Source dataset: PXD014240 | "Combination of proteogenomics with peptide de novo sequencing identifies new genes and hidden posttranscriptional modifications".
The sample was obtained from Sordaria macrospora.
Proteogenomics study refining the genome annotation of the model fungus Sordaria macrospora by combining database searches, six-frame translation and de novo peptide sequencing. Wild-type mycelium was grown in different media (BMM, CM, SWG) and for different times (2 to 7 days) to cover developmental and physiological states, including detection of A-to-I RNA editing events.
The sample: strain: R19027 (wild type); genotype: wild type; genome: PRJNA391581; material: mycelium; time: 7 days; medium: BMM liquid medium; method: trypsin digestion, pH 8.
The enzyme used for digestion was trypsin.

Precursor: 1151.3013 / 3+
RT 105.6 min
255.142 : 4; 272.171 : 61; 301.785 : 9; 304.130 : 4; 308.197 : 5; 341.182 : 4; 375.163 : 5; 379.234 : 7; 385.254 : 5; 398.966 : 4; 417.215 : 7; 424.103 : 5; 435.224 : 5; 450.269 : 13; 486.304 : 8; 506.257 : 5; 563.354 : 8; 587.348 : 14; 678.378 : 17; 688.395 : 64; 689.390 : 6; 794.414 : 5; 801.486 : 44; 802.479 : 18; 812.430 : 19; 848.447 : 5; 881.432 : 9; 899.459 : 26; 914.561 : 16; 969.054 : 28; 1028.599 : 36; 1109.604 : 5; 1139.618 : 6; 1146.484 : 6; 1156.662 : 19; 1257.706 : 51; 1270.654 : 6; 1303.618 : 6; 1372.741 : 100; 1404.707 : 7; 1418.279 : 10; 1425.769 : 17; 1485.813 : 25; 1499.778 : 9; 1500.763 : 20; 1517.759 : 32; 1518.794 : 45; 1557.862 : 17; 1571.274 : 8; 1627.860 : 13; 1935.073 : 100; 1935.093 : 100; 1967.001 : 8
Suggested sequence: LASSFLSPISYHTLPPLAAIDTQNLLTTTLPR
Confidence in the match: 0.90
Matched intensity: 57% | Bond coverage: 15 of 31 | Protein match: LYC1 C-terminal domain-containing protein (SMACR_03064, A0A8S8ZV68) | Protein positions: 238-269 | Organism: Sordaria macrospora | Neutral mass: 3450.882 Da
Fragment matches: {"y2-NH3": 255.142, "y2": 272.171, "internal LPP": 308.197, "b4-H2O": 341.182, "internal PPLA": 379.234, "y3": 385.254, "internal SSFL": 435.224, "internal PPLAA": 450.269, "y4": 486.304, "b5": 506.257, "internal PPLAAI": 563.354, "y5": 587.348, "y6": 688.395, "y7": 801.486, "y8": 914.561, "y9": 1028.599, "b22-H2O^2": 1139.618, "y10": 1156.662, "y11": 1257.706, "y12": 1372.741, "b13": 1404.707, "y13": 1485.813, "b14-H2O": 1499.778, "y18": 1935.093}